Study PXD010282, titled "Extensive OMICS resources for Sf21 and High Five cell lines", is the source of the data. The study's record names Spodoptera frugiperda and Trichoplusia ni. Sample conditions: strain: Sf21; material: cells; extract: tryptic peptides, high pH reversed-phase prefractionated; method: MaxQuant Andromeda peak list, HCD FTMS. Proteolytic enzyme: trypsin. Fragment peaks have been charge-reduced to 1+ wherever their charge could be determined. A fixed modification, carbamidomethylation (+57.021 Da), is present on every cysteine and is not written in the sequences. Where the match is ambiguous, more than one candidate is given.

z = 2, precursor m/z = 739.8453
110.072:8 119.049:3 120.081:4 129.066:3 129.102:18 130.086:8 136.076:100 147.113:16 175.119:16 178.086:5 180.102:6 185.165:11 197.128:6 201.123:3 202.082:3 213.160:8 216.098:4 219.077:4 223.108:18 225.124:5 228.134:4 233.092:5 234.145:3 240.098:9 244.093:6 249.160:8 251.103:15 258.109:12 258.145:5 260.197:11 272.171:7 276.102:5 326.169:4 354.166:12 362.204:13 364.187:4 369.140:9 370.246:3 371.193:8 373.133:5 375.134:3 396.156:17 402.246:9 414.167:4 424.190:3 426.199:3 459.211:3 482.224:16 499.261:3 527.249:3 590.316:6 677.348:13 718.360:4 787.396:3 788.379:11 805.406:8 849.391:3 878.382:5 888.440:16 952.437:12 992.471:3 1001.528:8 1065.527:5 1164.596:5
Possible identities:
1. YSYLM(ox)QSLDSQK (prob. 0.99)
Mods: oxidation on M5
Error: +0.1 ppm
Bonds covered: 8 of 11
Protein: Serine/threonine-protein kinase TOR (LOC118271659, A0A9R0D7W8)
Location: 269-280
Observed mass: 1477.676 Da
Peak assignments: 129.102 = y1-H2O, 130.086 = y1-NH3, 136.076 = imm Y, 147.113 = y1, 201.123 = internal-SL, 216.098 = internal-QS, 223.108 = a2, 233.092 = b2-H2O, 251.103 = b2, 258.145 = y2-NH3, 276.102 = internal-M(ox)Q, 362.204 = y3, 364.187 = internal-SYL, 396.156 = b3-H2O, 414.167 = b3, 424.190 = internal-YLM(ox), 527.249 = b4, 590.316 = y5, 677.348 = y6, 787.396 = y7-H2O, 788.379 = y7-NH3, 805.406 = y7, 888.440 = y8-CH4SO, 952.437 = y8, 1001.528 = y9-CH4SO, 1065.527 = y9, 1164.596 = y10-CH4SO